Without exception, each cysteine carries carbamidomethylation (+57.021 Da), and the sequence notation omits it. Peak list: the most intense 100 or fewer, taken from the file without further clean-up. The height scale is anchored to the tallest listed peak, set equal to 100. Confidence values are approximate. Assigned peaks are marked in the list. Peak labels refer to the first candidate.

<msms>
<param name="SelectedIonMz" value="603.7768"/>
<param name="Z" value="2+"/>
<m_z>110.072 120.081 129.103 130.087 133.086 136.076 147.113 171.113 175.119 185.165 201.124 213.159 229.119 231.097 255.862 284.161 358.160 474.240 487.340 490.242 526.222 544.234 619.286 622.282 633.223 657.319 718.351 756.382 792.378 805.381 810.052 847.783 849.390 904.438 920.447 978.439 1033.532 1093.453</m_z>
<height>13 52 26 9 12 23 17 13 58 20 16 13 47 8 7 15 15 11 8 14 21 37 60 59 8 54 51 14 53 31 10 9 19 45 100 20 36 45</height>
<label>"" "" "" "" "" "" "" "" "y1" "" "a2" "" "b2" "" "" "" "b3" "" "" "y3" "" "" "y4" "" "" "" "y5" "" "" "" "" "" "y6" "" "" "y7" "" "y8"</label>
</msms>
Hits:
1. LDEMVEWER 0.99
Modified residues: none
Measured neutral mass: 1205.539 Da

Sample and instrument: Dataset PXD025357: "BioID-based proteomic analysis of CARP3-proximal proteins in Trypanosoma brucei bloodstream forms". The biological source of the sample is Trypanosoma brucei. Conditions of this sample: material: cells; time: bloodstream form. The peptides come from proteins digested with trypsin. The spectra were recorded on Q Exactive. Fragments with a clear isotope pattern were recalculated as singly charged ions.